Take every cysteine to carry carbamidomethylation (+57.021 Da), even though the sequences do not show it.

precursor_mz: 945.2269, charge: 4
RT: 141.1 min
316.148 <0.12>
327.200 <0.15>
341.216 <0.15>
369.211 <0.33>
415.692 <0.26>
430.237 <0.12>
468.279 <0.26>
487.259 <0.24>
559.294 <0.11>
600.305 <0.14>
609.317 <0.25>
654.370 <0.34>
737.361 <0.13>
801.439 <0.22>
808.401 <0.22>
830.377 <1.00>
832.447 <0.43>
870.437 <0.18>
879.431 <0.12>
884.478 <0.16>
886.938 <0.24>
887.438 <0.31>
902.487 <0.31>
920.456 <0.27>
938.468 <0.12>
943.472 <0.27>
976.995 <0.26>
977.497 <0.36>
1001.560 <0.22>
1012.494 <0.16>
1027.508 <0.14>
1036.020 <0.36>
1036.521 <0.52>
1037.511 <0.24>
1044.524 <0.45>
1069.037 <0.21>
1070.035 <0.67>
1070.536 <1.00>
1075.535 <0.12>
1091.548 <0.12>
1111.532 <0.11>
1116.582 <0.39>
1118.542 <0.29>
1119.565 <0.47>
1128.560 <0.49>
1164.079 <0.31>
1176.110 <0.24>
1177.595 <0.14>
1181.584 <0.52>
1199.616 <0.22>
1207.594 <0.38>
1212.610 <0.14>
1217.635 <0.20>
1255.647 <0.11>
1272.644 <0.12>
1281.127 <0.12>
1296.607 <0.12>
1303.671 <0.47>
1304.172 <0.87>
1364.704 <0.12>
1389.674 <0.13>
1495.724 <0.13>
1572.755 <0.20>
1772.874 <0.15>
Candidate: VMRPAVFTVDTFSAGQGQITVYLDHPDGTREELK, probability 99%
Theoretical neutral mass: 3776.8832 Da
Explained intensity: 44%
Backbone bonds with an ion: 18 of 33
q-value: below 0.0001
Taxon: Sparus aurata
Precursor neutral mass: 3776.878 Da
Stretches of unproven order: M2-V6, G15-Q16, G17-Q18, T20-V21, Y22-L23, P26-D27, G28-K34
Identified fragments:
316.148 <0.12> internal TVD
327.200 <0.15> unassigned
341.216 <0.15> unassigned
369.211 <0.33> unassigned
415.692 <0.26> unassigned
430.237 <0.12> unassigned
468.279 <0.26> unassigned
487.259 <0.24> unassigned
559.294 <0.11> unassigned
600.305 <0.14> unassigned
609.317 <0.25> b11^2
654.370 <0.34> b6
737.361 <0.13> unassigned
801.439 <0.22> b7
808.401 <0.22> unassigned
830.377 <1.00> unassigned
832.447 <0.43> y7
870.437 <0.18> unassigned
879.431 <0.12> unassigned
884.478 <0.16> b8-H2O
886.938 <0.24> y15^2
887.438 <0.31> y15^2 iso1
902.487 <0.31> b8
920.456 <0.27> y33^4
938.468 <0.12> unassigned
943.472 <0.27> y16^2
976.995 <0.26> unassigned
977.497 <0.36> unassigned
1001.560 <0.22> b9
1012.494 <0.16> unassigned
1027.508 <0.14> y9-NH3
1036.020 <0.36> y18^2
1036.521 <0.52> y18^2 iso1
1037.511 <0.24> unassigned
1044.524 <0.45> y9
1069.037 <0.21> unassigned
1070.035 <0.67> unassigned
1070.536 <1.00> unassigned
1075.535 <0.12> unassigned
1091.548 <0.12> unassigned
1111.532 <0.11> unassigned
1116.582 <0.39> b10
1118.542 <0.29> unassigned
1119.565 <0.47> unassigned
1128.560 <0.49> y20^2
1164.079 <0.31> y21^2
1176.110 <0.24> unassigned
1177.595 <0.14> unassigned
1181.584 <0.52> y10
1199.616 <0.22> b11-H2O
1207.594 <0.38> y22^2
1212.610 <0.14> unassigned
1217.635 <0.20> b11
1255.647 <0.11> unassigned
1272.644 <0.12> unassigned
1281.127 <0.12> y23^2
1296.607 <0.12> y11
1303.671 <0.47> unassigned
1304.172 <0.87> unassigned
1364.704 <0.12> b12
1389.674 <0.13> unassigned
1495.724 <0.13> unassigned
1572.755 <0.20> y13
1772.874 <0.15> y15

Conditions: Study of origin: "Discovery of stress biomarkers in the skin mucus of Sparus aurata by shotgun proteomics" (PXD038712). Species: Sparus aurata. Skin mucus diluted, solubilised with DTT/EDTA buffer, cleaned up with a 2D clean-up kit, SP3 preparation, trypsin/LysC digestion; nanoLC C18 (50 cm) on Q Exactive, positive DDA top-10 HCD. Recorded for this sample: material: skin mucus; treatment: hypoxia. The protease used was trypsin. The data come from Q Exactive.